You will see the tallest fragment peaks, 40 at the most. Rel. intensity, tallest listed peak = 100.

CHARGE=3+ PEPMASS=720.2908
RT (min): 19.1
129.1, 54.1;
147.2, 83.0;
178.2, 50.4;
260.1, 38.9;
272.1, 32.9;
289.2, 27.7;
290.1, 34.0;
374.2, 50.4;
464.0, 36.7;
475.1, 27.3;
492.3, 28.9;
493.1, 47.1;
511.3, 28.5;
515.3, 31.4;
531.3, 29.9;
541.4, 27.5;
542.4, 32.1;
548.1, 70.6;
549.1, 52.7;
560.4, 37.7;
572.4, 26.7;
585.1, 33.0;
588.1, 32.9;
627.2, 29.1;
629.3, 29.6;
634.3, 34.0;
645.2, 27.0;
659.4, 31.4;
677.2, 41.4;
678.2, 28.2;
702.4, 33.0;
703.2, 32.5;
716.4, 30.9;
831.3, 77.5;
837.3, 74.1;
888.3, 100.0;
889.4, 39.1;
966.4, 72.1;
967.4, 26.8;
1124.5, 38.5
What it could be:
#1 GSDRDGGADGM(+15.99)SAEC(+57.02)EC(+71.04)NIK	90%
Mods: oxidation on M11, carbamidomethylation on C15 and propionamide on C17; Formula: C80H131N27O37S3; Calculated monoisotopic mass: 2157.8361 Da; Error: +6.7 ppm; Cleavages seen: 12 of 19; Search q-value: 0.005; Protein: Desmoglein-1 (DSG1, Q02413); Taxon: Homo sapiens
Assigned peaks: [(129.1, "y1-H2O"), (147.2, "y1"), (260.1, "y2"), (374.2, "y3"), (531.3, "b5 or y4-NH3"), (548.1, "y4"), (627.2, "b7-H2O or y10-H2O 2+"), (645.2, "b7"), (677.2, "y5"), (716.4, "b8"), (831.3, "b9"), (837.3, "y6"), (888.3, "b10"), (889.4, "b10 M+1"), (966.4, "y7"), (967.4, "y7 M+1"), (1124.5, "y9")]

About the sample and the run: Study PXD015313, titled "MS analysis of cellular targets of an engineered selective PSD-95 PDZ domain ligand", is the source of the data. Origin (species): Rattus norvegicus. enzyme=trypsin. The mass spectrometer used was Orbitrap Fusion Lumos, with HCD as the fragmentation method. MS2 resolution: low (0.5 m/z tolerance).